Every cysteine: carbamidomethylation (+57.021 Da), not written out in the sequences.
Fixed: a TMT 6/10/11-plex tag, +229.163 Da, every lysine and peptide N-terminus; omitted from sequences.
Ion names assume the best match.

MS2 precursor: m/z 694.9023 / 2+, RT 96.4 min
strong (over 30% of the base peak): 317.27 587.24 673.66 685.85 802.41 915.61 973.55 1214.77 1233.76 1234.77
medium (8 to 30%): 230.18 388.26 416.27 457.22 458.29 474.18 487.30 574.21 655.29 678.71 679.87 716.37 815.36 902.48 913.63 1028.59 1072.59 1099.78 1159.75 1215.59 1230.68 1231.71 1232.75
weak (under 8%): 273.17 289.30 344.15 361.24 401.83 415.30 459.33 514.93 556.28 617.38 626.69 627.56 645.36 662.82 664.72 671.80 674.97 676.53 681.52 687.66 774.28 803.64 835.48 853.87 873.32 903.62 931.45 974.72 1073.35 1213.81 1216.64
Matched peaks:
  802.41 b6
  685.85 precursor-H2O++
  1214.77 b10
  587.24 y5
  915.61 b7
  973.55 y9
  317.27 b1
  1072.59 y10
  416.27 b2
  902.48 y8
  1028.59 b8
  487.30 b3
  574.21 b4
  655.29 b5-H2O
  1099.78 b9
  388.26 a2
  716.37 y6
  474.18 y4
  815.36 y7
  457.22 y4-NH3
  1215.59 b10 isotope
  556.28 b4-H2O
  645.36 a5
  289.30 a1
  273.17 y2-NH3
  344.15 y3-NH3
  974.72 y9 isotope
  361.24 y3
  903.62 y8 isotope
Sequence: SVASVEILADR
Confidence: 0.99
Other candidates: nothing close
Theoretical neutral mass: 1387.7874 Da
Matched intensity: 62%
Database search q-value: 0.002
Source protein: Nuclear transport factor 2 (PAPYR_1340, A0ABQ8UTJ8)
Residues: 317-327
Precursor neutral mass: 1387.790 Da
Order not shown by the fragments: none

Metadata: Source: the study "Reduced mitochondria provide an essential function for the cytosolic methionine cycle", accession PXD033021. The sample analysed here came from Paratrimastix pyriformis. Digestion: trypsin. The fragmentation method was CID, and the measurements were made on Orbitrap Fusion. Expect fragment mass errors of up to 0.5 m/z.